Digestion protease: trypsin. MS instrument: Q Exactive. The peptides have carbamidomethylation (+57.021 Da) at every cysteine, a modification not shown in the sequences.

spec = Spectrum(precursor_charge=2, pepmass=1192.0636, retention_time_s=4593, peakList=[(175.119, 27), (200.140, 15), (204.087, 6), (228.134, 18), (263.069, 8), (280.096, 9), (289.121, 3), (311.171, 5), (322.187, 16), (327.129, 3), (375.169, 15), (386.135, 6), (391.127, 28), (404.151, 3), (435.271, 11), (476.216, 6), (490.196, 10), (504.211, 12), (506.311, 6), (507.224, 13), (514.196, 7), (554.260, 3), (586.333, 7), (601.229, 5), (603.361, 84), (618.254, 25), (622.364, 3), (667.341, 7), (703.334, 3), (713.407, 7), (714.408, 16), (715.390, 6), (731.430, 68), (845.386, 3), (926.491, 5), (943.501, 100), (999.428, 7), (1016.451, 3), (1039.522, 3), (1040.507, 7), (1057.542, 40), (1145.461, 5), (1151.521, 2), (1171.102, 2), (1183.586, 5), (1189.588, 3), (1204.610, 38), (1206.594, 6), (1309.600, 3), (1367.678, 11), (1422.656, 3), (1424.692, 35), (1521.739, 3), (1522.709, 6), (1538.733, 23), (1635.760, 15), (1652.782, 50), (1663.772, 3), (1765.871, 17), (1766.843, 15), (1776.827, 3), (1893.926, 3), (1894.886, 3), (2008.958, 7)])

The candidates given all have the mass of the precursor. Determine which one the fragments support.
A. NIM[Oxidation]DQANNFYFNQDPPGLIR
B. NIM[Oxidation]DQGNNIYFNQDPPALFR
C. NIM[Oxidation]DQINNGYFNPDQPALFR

Result: C, NIM[Oxidation]DQINNGYFNPDQPALFR. Series b and y, matched ions: 8 for A, 17 for B and 22 for C.

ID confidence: firm
Ion assignments:
* 175.119 = y1+
* 200.140 = a2+
* 228.134 = b2+
* 263.069 = int(M[Oxidation]D)
* 311.171 = b3-CH4SO+
* 322.187 = y2+
* 327.129 = int(NPD)
* 375.169 = b3+
* 391.127 = int(M[Oxidation]DQ)
* 435.271 = y3+
* 490.196 = b4+
* 504.211 = int(IM[Oxidation]DQ)
* 506.311 = y4+
* 554.260 = b5-CH4SO+
* 586.333 = y5-NH3+
* 601.229 = b5-NH3+
* 603.361 = y5+
* 618.254 = b5+
* 667.341 = b6-CH4SO+
* 731.430 = y6+
* 845.386 = b7+
* 943.501 = y8+
* 999.428 = b9-NH3+
* 1016.451 = b9+
* 1039.522 = y9-H2O+
* 1040.507 = y9-NH3+
* 1057.542 = y9+
* 1204.610 = y10+
* 1367.678 = y11+
* 1424.692 = y12+
* 1538.733 = y13+
* 1635.760 = y14-NH3+
* 1652.782 = y14+
* 1765.871 = y15+
* 1893.926 = y16+
* 2008.958 = y17+